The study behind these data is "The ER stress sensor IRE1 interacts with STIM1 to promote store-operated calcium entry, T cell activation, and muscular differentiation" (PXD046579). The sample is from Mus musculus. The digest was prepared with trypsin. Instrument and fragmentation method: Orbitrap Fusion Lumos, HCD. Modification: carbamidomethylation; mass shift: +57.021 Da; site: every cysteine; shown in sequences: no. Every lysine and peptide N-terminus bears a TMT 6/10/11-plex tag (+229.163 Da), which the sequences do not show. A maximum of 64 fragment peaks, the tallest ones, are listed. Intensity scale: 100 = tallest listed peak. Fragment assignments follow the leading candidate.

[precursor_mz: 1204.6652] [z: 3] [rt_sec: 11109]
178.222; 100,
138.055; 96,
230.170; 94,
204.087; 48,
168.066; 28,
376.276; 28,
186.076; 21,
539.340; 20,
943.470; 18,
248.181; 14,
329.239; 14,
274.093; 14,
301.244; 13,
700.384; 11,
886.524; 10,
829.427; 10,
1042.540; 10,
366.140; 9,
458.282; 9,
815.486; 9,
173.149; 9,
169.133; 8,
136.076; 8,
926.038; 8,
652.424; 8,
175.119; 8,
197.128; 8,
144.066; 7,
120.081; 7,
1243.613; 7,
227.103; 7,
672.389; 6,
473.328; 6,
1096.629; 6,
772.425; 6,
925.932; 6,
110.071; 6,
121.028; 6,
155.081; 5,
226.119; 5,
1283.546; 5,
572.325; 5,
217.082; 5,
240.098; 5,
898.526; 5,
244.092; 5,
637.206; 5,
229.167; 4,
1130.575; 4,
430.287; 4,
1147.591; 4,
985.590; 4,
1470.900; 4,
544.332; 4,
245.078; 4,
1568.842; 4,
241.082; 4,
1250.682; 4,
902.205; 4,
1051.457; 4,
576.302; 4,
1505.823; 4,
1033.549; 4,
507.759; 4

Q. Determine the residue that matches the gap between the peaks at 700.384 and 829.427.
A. The spacing of 129.043 matches glutamate (E), whose residue mass is 129.043.

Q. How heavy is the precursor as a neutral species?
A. 3610.974 Da, from (m/z − 1.00728) × 3.

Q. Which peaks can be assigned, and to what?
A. 376.28 (y1) | 539.34 (y2) | 652.42 (y3) | 815.49 (y4) | 886.52 (y5) | 985.59 (y6) | 1470.90 (y8) | 329.24 (b1) | 458.28 (b2) | 572.33 (b3) | 700.38 (b4) | 829.43 (b5) | 943.47 (b6) | 1042.54 (b7) | 1243.61 (b9) | 1568.84 (b12) | 1096.63 (y7-NH3) | 301.24 (a1) | 430.29 (a2) | 544.33 (a3) | 672.39 (a4) | 136.08 (immonium Y) | 230.17 (cleaved tag)

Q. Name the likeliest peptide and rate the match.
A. VENQENVSNLVIDDTELKQVAYIYK
Est. probability: 0.99

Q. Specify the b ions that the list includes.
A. b1, b2, b3, b4, b5, b6, b7, b9 and b12.

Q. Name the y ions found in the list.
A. y1, y2, y3, y4, y5, y6 and y8.